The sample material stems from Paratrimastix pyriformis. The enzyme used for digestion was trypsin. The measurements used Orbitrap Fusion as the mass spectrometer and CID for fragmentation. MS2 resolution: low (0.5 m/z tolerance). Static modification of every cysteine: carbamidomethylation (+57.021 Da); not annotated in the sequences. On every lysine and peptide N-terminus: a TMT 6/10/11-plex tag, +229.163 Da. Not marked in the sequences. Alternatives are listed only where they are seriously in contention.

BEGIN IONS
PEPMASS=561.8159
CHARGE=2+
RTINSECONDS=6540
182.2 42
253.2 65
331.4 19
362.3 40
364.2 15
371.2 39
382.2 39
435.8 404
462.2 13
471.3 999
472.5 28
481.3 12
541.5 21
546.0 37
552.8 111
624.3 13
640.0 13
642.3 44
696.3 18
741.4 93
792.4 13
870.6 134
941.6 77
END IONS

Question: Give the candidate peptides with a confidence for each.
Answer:
1. TPLTVEAY	99%

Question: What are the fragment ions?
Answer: 182.2: y1 | 253.2: y2 | 331.4: b1 | 364.2: y3-H2O | 382.2: y3 | 481.3: y4 | 541.5: b3 | 552.8: parent-H2O++ | 642.3: b4 | 741.4: b5 | 870.6: b6 | 941.6: b7

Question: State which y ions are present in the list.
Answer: y1, y2, y3 and y4.

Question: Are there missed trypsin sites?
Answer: Count: 0.

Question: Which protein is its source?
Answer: Ribosome production factor 1 (PAPYR_6219, A0ABQ8UI52), residues 604 to 611.

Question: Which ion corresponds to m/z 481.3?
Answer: m/z 481.3 is assigned as y4, that is, the last 4 residues (VEAY), charge 1+.